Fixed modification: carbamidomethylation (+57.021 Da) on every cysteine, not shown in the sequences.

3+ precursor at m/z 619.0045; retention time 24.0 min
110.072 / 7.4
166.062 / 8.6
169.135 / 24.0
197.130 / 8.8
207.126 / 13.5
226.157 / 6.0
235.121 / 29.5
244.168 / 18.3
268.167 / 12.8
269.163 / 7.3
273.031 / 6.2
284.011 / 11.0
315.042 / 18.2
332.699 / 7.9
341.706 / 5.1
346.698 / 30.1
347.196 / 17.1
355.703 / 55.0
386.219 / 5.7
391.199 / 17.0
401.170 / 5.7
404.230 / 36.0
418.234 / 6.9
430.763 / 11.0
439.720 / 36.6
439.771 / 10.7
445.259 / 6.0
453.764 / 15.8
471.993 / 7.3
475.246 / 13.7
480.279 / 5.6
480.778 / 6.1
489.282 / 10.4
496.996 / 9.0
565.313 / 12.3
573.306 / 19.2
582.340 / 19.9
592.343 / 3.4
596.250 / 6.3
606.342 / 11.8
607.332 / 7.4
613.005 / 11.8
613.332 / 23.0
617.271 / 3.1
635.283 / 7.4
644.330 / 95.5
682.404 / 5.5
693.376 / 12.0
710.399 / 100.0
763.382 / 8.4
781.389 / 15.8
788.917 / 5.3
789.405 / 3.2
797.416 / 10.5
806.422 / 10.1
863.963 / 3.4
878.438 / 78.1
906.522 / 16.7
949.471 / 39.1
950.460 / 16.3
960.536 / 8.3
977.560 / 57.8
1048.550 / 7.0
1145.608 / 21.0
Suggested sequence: QTRPVQPVAPHPESSPK
Match confidence: secure, 99%
Theoretical neutral mass: 1853.9748 Da
Share of listed intensity explained: 78%
Taxon: Homo sapiens
Neutral mass: 1853.992 Da
Order not shown by the fragments: Q1-R3, P4-V5, P12-E13, P16-K17
Matched peaks: y2 (244.168); y4 (418.234); y6 (644.330); y7 (781.389); y7²⁺ (391.199); y8 (878.438); y9²⁺ (475.246); y10 (1048.550); y11 (1145.608); y11²⁺ (573.306); b3 (386.219); b5 (582.340); b6 (710.399); b6²⁺ (355.703); b7²⁺ (404.230); b8 (906.522); b8²⁺ (453.764); b9 (977.560); b9²⁺ (489.282); b11²⁺ (606.342); b15²⁺ (806.422); y2-H2O (226.157); y7-H2O (763.382); b5-NH3 (565.313); b6-NH3 (693.376); b6-H2O²⁺ (346.698); b9-NH3 (960.536); b9-H2O²⁺ (480.279); b15-H2O²⁺ (797.416); a6 (682.404); p-H2O³⁺ (613.005); p-NH3³⁺ (613.332); int. PV-CO (169.135); int. PV (197.130); int. PH-CO (207.126); int. PH (235.121); int. PVA (268.167); int. PESS (401.170); int. PHPESS (635.283); imm(H) (110.072); b9-H2O²⁺ iso1 (480.778)

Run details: The origin of the sample is Homo sapiens. Proteolysis: trypsin. Fragmentation | HCD.